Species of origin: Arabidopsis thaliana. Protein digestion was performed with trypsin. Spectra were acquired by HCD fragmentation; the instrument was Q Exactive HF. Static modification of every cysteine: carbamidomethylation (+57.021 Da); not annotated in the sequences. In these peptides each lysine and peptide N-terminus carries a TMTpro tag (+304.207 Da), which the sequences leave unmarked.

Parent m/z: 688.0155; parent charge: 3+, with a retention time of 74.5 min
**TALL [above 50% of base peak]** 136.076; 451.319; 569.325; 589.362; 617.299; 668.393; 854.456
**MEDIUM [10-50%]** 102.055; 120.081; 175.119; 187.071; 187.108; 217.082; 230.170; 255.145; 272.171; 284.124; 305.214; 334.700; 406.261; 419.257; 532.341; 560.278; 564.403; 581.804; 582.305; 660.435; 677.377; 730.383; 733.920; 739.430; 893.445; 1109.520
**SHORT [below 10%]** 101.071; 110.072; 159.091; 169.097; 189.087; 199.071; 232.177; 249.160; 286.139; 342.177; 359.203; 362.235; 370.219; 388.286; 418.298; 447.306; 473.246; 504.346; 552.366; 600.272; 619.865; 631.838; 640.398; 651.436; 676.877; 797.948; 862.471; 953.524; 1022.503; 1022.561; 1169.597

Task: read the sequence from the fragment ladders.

Precursor (3+) at m/z 688.0155: neutral mass 2061.025 Da.

Here is the y series, read from the C-terminus and starting from water plus a proton (19.018):
y1 175.119: +156.101 = R
y2 272.171: +97.052 = P
y3 359.203: +87.032 = S
y4 473.246: +114.043 = N
y5 560.278: +87.032 = S
y6 617.299: +57.021 = G
y7 730.383: +113.084 = L/I
y8 893.445: +163.062 = Y
y10 1109.520: +216.075 = a gap that may be D + T, or E + S (this step gives no order)
Taking the last y ion from MH+ leaves 952.51 = a gap (residues unknown)

b series, read from the N-terminus, beginning at a proton (1.007):
b1 406.261: +405.254 = T with the terminal +304.21
b2 569.325: +163.064 = Y
b3 668.393: +99.068 = V
b4 739.430: +71.037 = A
b5 854.456: +115.026 = D
b6 953.524: +99.068 = V
b8 1169.597: +216.073 = a gap that may be D + T, or E + S (this step gives no order)

Sequence with mass gaps: TYVADV<gap 216.073>YLGSNSPR. I and L are not distinguished.

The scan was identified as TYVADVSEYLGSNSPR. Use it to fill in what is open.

SE weighs 216.075, for the gap of 216.073.
The whole peptide comes to 2061.034 Da, against 2061.025 measured.

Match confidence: confident, 99%
Assignments: 102.055: Imm-E; 136.076: Imm-Y; 169.097: int VS-H2O; 175.119: y1; 187.071: int AD; 187.108: int VS; 189.087: int SE-CO; 199.071: int SE-H2O; 217.082: int SE; 255.145: y2-NH3; 272.171: y2; 286.139: int VAD; 305.214: cleaved tag; 342.177: y3-NH3; 359.203: y3; 406.261: b1; 473.246: y4; 560.278: y5; 569.325: b2; 600.272: y6-NH3; 617.299: y6; 640.398: a3; 668.393: b3; 730.383: y7; 739.430: b4; 854.456: b5; 893.445: y8; 953.524: b6; 1109.520: y10; 1169.597: b8